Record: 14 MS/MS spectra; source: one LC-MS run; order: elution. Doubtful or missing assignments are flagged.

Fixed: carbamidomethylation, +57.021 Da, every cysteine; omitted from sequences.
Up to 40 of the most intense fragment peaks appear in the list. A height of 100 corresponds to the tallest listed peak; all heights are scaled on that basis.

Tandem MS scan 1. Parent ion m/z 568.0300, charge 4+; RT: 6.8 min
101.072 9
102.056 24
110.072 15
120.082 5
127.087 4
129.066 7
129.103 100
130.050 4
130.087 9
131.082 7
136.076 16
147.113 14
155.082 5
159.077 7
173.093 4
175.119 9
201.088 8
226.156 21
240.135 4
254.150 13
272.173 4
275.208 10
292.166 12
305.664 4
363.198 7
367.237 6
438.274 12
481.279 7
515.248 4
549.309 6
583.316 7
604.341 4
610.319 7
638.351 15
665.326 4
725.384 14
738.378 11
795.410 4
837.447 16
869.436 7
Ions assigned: imm Q (101.072); imm E (102.056); y1-H2O (129.103); y1-NH3 (130.087); imm Y (136.076); y1 (147.113); y2 (275.208); y6^2+ (363.198); y3 (438.274); y4-H2O (549.309); y5 (638.351); y6 (725.384); y8 (869.436)
Hits:
  [+42.0106]-M[+15.9949]AVLNEQVKEAEGSSAEYKK - 90%
Backbone bonds with an ion: 6 of 19
Organism: Homo sapiens
Observed mass: 2268.091 Da

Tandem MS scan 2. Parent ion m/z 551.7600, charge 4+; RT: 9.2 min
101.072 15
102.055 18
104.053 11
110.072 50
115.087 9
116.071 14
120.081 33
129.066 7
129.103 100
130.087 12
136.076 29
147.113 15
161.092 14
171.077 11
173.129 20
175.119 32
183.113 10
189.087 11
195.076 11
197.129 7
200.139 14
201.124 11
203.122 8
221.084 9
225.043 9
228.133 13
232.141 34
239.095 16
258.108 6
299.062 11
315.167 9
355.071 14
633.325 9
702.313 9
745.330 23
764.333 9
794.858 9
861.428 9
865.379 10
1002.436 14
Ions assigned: imm Q (101.072); imm E (102.055); imm H (110.072); a2 (161.092); b2-H2O (171.077); y1 (175.119); b2 (189.087); y2 (232.141); b3-H2O (258.108); int(SIN) (315.167); y13^2+ (745.330); y6 (764.333); y14^2+ (794.858); y7 (865.379); y8 (1002.436)
Hits:
  TSSINLVSSNAQHTCKEDGR - 90%
Backbone bonds with an ion: 8 of 19
Organism: Homo sapiens
Observed mass: 2203.011 Da

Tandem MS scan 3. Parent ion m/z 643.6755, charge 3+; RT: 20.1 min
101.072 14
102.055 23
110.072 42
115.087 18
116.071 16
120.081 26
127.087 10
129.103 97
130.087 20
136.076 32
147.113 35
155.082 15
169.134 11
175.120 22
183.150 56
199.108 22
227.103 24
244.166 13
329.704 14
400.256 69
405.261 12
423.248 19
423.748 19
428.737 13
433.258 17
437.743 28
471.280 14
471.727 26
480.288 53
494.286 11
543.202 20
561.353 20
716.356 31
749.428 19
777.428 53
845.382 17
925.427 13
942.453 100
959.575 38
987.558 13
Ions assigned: imm E (102.055); int(GP-CO) (127.087); y1-H2O (129.103); y1-NH3 (130.087); imm Y (136.076); y1 (147.113); int(GP) (155.082); int(EP-CO) (199.108); int(EP) (227.103); y4 (400.256); a3 (405.261); b7-H2O^2+ (428.737); b3 (433.258); b7^2+ (437.743); y9^2+ (471.727); b8^2+ (494.286); int(PESND) (543.202); b4 (561.353); y7 (716.356); a6 (749.428); b6 (777.428); y9-NH3 (925.427); y9 (942.453); a8 (959.575); b8 (987.558)
Hits:
  RYLKSEPIPESNDGPVK - 99%
Backbone bonds with an ion: 8 of 16
Organism: Homo sapiens
Observed mass: 1928.005 Da

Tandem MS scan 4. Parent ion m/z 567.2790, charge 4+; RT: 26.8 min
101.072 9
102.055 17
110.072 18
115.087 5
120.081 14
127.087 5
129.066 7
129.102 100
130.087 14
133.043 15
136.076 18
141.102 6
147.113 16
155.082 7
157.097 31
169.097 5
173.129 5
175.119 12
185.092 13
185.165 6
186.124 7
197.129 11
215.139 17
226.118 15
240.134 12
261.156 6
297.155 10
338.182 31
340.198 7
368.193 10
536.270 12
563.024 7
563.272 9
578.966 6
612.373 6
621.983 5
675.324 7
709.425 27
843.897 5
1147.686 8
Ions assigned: a1 (102.055); imm C(cam) (133.043); imm Y (136.076); y1 (175.119); a2 (215.139); y2 (338.182); y13^3+ (536.270); precursor-NH3^4+ (563.024); precursor-NH3^4+ isotope (563.272); y14^3+ (578.966); y15^3+ (621.983); y16^3+ (675.324)
Hits:
  ELCEKAIEVGRENREDYR - 90%
Backbone bonds with an ion: 6 of 17
Organism: Homo sapiens
Observed mass: 2265.087 Da

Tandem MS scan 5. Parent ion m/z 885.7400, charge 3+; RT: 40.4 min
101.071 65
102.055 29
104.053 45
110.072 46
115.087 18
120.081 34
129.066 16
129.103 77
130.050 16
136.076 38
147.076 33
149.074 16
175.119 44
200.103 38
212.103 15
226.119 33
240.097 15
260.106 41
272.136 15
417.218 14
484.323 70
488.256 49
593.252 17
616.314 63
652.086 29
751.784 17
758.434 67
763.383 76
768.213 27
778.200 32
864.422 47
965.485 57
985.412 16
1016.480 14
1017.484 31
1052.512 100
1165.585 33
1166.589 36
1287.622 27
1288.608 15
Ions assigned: imm Q (101.071); imm E (102.055); imm M (104.053); imm F (120.081); y1 (175.119); y2-NH3 (272.136); y3 (417.218); y4 (488.256); y5 (616.314); y6 (763.383); y7 (864.422); y8 (965.485); y9 (1052.512); y10 (1165.585); y10 isotope (1166.589)
Hits:
  [+43.0058]-MQEQQM[+15.9949]QEQAAQLSTTFQAQNR - 65%
  [+43.0058]-M[+15.9949]QEQQMQEQAAQLSTTFQAQNR - 25%
Organism: Homo sapiens
Observed mass: 2654.198 Da

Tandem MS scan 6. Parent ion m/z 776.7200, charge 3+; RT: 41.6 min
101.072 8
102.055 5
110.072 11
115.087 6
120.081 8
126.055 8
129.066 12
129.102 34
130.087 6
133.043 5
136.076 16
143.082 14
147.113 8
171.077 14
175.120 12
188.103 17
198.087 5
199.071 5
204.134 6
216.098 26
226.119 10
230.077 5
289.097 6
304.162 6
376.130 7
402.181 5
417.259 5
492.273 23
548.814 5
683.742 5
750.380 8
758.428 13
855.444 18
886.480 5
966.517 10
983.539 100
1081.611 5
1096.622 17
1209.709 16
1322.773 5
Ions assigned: imm Q (101.072); y1-H2O (129.102); y1-NH3 (130.087); imm C(cam) (133.043); y1 (147.113); a2 (188.103); b2-H2O (198.087); b2-NH3 (199.071); b2 (216.098); int(PQ) (226.119); int(ND) (230.077); int(CQ) (289.097); int(SCQ) (376.130); int(CQI) (402.181); y3 (417.259); y8^2+ (492.273); y9^2+ (548.814); y6 (758.428); y7 (886.480); y8-NH3 (966.517); y8 (983.539); y9 (1096.622); y10 (1209.709)
Hits:
  NTNDANSCQIIIPQNQVNRK isolated at M+1 - 45%
  NTNDAN[+0.9840]SCQIIIPQNQVNRK - 15%
  NTN[+0.9840]DANSCQIIIPQNQVNRK - 15%
  NTNDANSCQ[+0.9840]IIIPQNQVNRK - 10%
Observed mass: 2327.138 Da (M+1 peak)

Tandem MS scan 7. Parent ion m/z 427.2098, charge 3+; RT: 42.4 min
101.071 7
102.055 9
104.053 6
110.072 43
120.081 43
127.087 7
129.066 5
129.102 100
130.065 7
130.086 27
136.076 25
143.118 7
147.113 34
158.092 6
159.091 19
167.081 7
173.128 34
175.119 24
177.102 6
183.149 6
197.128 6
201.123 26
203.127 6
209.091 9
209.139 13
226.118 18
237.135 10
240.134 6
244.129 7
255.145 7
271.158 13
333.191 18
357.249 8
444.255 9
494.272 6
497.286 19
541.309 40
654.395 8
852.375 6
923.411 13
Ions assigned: imm E (102.055); imm M (104.053); y1-H2O (129.102); y1-NH3 (130.086); y1 (147.113); imm W (159.091); a2 (201.123); y2 (333.191); y6 (852.375); y7 (923.411)
Hits:
  IDKAMECVWK - 90%
Backbone bonds with an ion: 4 of 9
Organism: Homo sapiens
Observed mass: 1278.608 Da

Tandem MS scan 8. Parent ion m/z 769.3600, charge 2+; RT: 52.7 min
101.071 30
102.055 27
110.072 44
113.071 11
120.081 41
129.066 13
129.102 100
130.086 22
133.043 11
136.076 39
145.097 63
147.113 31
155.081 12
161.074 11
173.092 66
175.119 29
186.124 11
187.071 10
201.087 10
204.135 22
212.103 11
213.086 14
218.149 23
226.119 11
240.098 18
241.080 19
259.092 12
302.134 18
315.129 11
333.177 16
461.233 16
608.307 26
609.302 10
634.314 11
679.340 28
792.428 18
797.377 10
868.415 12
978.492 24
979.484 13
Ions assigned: imm Q (101.071); imm E (102.055); imm F (120.081); y1-H2O (129.102); y1-NH3 (130.086); a2 (145.097); y1 (147.113); b2-H2O (155.081); b2 (173.092); int(GE) (187.071); int(AE) (201.087); y2 (218.149); int(EE-H2O) (241.080); int(EE) (259.092); b3 (302.134); int(EQG) (315.129); y3 (333.177); y4 (461.233); y5 (608.307); y11-H2O^2+ (609.302); y6 (679.340); y7 (792.428); y9 (978.492)
Hits:
  TAEEQGELAFQDAK isolated at M+1 - 85%
  TAEEQ[+0.9840]GELAFQDAK - 5%
Backbone bonds with an ion: 10 of 13
Organism: Homo sapiens
Observed mass: 1536.705 Da (M+1 peak)

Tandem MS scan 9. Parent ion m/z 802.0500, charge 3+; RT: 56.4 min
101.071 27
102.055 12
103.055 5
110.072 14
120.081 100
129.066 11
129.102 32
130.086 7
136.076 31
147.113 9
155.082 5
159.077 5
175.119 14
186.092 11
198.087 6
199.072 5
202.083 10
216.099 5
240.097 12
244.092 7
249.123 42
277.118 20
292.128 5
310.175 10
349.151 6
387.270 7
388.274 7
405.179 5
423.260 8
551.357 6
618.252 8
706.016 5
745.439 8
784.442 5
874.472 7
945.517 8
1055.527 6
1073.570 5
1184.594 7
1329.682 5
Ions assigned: imm Q (101.071); imm E (102.055); imm H (110.072); imm F (120.081); y1-H2O (129.102); y1-NH3 (130.086); imm Y (136.076); y1 (147.113); int(SA) (159.077); int(QS-H2O) (198.087); int(SN) (202.083); int(QS) (216.099); a2 (249.123); b2 (277.118); int(YQ) (292.128); y2 (310.175); int(SNF) (349.151); b3 (405.179); y3 (423.260); y4 (551.357); y6 (745.439); y7 (874.472); y8 (945.517); y9 (1073.570); y10-NH3 (1184.594); y11 (1329.682)
Hits:
  FEQSASNFYQQQAEGHKLYK isolated at M+1 - 85%
Backbone bonds with an ion: 11 of 19
Organism: Homo sapiens
Observed mass: 2403.128 Da (M+1 peak)

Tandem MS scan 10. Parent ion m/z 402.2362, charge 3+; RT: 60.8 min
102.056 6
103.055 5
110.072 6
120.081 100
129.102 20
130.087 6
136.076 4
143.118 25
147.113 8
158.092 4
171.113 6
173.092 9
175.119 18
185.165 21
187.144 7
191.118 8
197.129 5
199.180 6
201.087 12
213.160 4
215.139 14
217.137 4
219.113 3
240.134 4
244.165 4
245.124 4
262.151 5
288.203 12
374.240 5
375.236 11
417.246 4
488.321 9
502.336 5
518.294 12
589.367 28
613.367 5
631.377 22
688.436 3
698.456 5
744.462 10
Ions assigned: imm E (102.056); imm F (120.081); y1-H2O (129.102); y1-NH3 (130.087); y1 (147.113); a2 (191.118); b2 (219.113); y3 (374.240); y4 (502.336); y5-H2O (613.367); y5 (631.377); y6 (744.462)
Hits:
  FAEIIEKNLK - 99%
Backbone bonds with an ion: 6 of 9
Organism: Homo sapiens
Observed mass: 1203.687 Da

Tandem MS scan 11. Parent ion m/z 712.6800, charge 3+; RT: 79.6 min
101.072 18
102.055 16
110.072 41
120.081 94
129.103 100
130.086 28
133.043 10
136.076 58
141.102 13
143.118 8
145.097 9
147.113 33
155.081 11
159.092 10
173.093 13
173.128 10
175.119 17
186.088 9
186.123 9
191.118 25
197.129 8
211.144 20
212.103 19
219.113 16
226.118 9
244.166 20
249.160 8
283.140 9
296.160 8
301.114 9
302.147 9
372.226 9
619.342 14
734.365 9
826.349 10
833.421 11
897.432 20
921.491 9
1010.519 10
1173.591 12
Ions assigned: imm Q (101.072); imm E (102.055); imm F (120.081); y1-H2O (129.103); y1-NH3 (130.086); imm Y (136.076); int(AT-CO) (145.097); y1 (147.113); int(AT-H2O) (155.081); int(AT) (173.093); int(GQ) (186.088); int(GK) (186.123); a2 (191.118); b2 (219.113); int(DGQ) (301.114); b3-H2O (302.147); y6 (619.342); y7 (734.365); y8 (897.432); y9 (1010.519)
Hits:
  FATASADGQIYIYDGKTGEK isolated at M+1 - 85%
Backbone bonds with an ion: 6 of 19
Organism: Homo sapiens
Observed mass: 2135.018 Da (M+1 peak)

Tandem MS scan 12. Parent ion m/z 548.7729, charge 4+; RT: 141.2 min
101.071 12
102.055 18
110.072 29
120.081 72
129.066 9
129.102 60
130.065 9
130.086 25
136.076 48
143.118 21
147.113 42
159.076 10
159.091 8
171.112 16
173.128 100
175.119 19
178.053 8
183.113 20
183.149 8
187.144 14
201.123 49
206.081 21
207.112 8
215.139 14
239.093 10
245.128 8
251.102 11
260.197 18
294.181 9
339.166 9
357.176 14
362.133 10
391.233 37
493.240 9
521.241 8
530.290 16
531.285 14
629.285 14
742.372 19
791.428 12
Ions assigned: imm E (102.055); imm H (110.072); imm F (120.081); y1-H2O (129.102); y1-NH3 (130.086); imm Y (136.076); y1 (147.113); a2 (173.128); b2-H2O (183.113); b2 (201.123); y2 (260.197)
Hits:
  SLEVSDTRFHSFSFYELK - 60%
Observed mass: 2191.062 Da

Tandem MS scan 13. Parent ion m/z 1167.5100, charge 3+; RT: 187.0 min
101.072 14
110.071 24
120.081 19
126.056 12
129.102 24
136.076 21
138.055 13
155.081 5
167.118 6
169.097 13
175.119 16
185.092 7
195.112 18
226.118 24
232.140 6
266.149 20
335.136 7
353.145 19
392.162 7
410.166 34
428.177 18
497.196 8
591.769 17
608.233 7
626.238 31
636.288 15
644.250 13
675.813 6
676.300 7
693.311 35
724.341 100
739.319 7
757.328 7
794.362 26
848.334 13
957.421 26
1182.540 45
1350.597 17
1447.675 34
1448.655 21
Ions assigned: a1 (101.072); imm F (120.081); imm Y (136.076); int(PG) (155.081); int(PP-CO) (167.118); int(PA) (169.097); y1 (175.119); int(SP) (185.092); int(PP) (195.112); int(PQ) (226.118); y2 (232.140); int(PPA) (266.149); b5-NH3 (428.177); y10^2+ (591.769); y5 (636.288); b7-NH3 (644.250); y12^2+ (675.813); y6 (693.311); y13^2+ (724.341); b8-NH3 (757.328); y7 (794.362); y8 (957.421); y10 (1182.540); y13 (1447.675)
Hits:
  QASTGSELCSPSPGSGSFGEEPPAPQYTGPFCGR isolated at M+1 - 85%
  Q[+0.9840]ASTGSELCSPSPGSGSFGEEPPAPQYTGPFCGR - 5%
Backbone bonds with an ion: 9 of 33
Organism: Homo sapiens
Observed mass: 3499.508 Da (M+1 peak)

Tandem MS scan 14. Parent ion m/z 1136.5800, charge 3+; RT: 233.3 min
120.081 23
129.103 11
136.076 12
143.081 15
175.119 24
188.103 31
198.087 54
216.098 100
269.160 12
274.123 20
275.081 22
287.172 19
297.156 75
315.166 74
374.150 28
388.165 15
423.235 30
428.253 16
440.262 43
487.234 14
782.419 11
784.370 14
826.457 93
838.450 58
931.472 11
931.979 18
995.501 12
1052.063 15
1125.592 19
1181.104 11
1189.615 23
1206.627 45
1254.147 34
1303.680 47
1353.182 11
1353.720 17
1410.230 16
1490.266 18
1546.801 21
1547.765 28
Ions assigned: imm F (120.081); y1 (175.119); a2 (188.103); b2-H2O (198.087); b2 (216.098); int(LC) (274.123); int(CN) (275.081); a3 (287.172); b3-H2O (297.156); b3 (315.166); int(CNV) (374.150); int(LCN) (388.165); y4-NH3 (423.235); b4 (428.253); y4 (440.262); int(VLCN) (487.234); b7-NH3 (784.370); y7 (826.457); y15^2+ (838.450); y17^2+ (931.472); y17^2+ isotope (931.979); y18^2+ (995.501); y19^2+ (1052.063); y20^2+ (1125.592); y21-NH3^2+ (1181.104); y21^2+ (1189.615); y11 (1206.627); y22^2+ (1254.147); y23^2+ (1303.680); y24^2+ (1353.182); y25^2+ (1410.230); y26^2+ (1490.266); y27^2+ (1546.801)
Hits:
  NTVLCNVVEQFLQADLAREPPADVWTPPAR isolated at M+1 - 90%
Backbone bonds with an ion: 17 of 29
Organism: Homo sapiens
Observed mass: 3406.718 Da (M+1 peak)

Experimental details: Derived from Homo sapiens. The study maps proteome changes in primary human peripheral blood mononuclear cells after inflammatory stimulation and after additional treatment with the anti-inflammatory drug dexamethasone. This dataset holds only the cytoplasmic protein fractions of stimulated, dexamethasone-treated cells from three donors, each measured in several runs. The sample: material: peripheral blood mononuclear cells; treatment: inflammatory stimulation plus dexamethasone; extract: cytoplasmic proteins. The peptides come from proteins digested with trypsin. Ions fragmented via HCD.